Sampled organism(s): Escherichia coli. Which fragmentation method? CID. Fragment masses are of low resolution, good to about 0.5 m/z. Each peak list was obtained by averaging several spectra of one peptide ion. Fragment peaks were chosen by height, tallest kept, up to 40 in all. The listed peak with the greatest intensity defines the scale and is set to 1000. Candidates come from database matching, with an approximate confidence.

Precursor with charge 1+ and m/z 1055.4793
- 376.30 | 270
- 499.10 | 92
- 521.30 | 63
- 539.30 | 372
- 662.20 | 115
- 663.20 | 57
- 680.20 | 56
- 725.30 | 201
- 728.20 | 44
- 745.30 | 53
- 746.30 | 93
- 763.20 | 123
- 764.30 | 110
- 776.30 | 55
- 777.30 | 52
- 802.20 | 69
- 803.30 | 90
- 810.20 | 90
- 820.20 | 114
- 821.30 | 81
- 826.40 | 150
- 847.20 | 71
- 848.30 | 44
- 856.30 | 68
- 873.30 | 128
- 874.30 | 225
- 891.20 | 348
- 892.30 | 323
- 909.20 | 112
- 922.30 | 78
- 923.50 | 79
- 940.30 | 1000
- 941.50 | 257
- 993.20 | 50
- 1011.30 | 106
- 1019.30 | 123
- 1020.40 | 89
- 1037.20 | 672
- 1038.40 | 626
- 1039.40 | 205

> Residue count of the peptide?
Length: 9 residues.

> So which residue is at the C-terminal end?
It is lysine (K).

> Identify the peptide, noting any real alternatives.
DNTWYTGAK, 99%

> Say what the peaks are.
376.30 y4, 499.10 b4-H2O, 539.30 y5, 662.20 b5-H2O, 663.20 b5-H2O+i, 725.30 y6, 763.20 b6-H2O, 810.20 a7, 820.20 b7-H2O, 826.40 y7, 891.20 b8-H2O, 909.20 b8, 940.30 y8, 1037.20 precursor-H2O

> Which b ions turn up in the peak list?
b8.

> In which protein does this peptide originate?
Outer membrane protein A (ompA, P0A910), residues 25 to 33.